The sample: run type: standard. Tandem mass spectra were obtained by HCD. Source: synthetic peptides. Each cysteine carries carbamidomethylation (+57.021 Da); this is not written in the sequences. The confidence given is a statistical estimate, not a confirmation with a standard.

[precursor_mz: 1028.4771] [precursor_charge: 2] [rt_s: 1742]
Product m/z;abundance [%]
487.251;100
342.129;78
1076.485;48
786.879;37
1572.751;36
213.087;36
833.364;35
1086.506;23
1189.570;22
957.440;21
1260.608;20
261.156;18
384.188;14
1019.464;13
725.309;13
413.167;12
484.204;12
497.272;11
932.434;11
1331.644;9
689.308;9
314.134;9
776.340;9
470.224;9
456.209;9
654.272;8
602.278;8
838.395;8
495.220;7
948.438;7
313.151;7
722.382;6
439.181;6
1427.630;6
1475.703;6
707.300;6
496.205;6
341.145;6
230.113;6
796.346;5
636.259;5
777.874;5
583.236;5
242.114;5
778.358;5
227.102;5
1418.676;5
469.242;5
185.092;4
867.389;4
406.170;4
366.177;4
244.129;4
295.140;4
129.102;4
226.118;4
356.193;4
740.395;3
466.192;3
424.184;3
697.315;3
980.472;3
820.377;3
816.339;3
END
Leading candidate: AAPDEPGSAALGSVGSSDPENK [high, 99%]
Mods: none; Formula: C84H134N24O36; Monoisotopic mass: 2054.9393 Da; Error: +0.2 ppm; Explained intensity: 87%
Interpreted peaks: y1-H2O = 129.102, internal-PD-CO = 185.092, internal-PD = 213.087, internal-EP = 227.102, internal-SAA = 230.113, internal-PGS = 242.114, y2-NH3 = 244.129, y2 = 261.156, internal-PGSA = 313.151, internal-PEN = 341.145, internal-PDE = 342.129, internal-PGSAA = 384.188, internal-APDE = 413.167, internal-PDEP = 439.181, a5 = 456.209, b5-H2O = 466.192, y4-H2O = 469.242, y4-NH3 = 470.224, b5 = 484.204, y4 = 487.251, internal-PDEPG = 496.205, internal-PGSAAL = 497.272, internal-PDEPGS = 583.236, y5 = 602.278, y6 = 689.308, a8 = 697.315, b8-H2O = 707.300, b8 = 725.309, y7 = 776.340, y17-H2O++ = 777.874, y17-NH3++ = 778.358, y17++ = 786.879, b9 = 796.346, y8-NH3 = 816.339, y8 = 833.364, b10 = 867.389, y9 = 932.434, y20-H2O++ = 948.438, y20++ = 957.440, b11 = 980.472, y10 = 1019.464, y11 = 1076.485, y12 = 1189.570, y13 = 1260.608, y14 = 1331.644, y15 = 1418.676, y16 = 1475.703, y17 = 1572.751